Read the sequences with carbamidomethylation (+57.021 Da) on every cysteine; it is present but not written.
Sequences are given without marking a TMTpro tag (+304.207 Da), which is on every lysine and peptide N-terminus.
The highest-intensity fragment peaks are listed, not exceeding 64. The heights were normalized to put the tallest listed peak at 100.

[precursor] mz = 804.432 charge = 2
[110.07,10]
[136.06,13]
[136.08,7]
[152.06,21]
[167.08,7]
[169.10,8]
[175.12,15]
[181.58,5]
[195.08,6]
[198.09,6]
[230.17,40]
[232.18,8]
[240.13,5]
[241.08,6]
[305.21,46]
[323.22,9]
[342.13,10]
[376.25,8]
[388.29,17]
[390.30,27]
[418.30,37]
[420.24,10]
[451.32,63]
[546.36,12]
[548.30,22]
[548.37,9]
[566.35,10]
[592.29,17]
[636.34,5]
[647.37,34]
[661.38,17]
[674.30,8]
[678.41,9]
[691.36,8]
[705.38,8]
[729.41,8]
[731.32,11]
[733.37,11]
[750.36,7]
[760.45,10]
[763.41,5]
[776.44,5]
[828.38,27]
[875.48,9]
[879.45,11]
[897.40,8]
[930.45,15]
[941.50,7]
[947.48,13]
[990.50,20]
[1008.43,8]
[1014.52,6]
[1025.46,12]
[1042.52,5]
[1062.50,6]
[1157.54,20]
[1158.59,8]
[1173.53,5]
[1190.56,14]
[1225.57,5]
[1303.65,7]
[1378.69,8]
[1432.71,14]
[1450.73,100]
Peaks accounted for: immonium Y = 136.08, whole tag = 305.21, a1 = 390.30, b1 = 418.30, y1 = 451.32, b2 = 546.36, y2 = 566.35, b3 = 661.38, y3 = 729.41, b4 = 879.45, y4-NH3 = 930.45, y4 = 947.48, a5 = 1014.52, b5 = 1042.52, y5 = 1062.50, b6 = 1157.54, y6-NH3 = 1173.53, y6 = 1190.56
Top candidate: IQDW(diox)YDK, probability 90%
Elemental formula: C61[13C]14H112N12[15N]4O22
Calculated mass: 1606.8488 Da
Cleavages seen: 6 of 6
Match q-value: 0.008
Source protein: Keratin, type I cytoskeletal 9 (KRT9, P35527)
Location: 185-191
Taxon: Homo sapiens
Precursor neutral mass: 1606.849 Da
Residues whose order the peaks leave open: none

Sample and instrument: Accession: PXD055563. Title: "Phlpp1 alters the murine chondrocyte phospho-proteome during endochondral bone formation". The sample material stems from Mus musculus. Sample conditions: material: chondrocytes; extract: phosphopeptide enriched (Fe-NTA); fraction: 07. Digestion: trypsin. Measured on Orbitrap Fusion Lumos.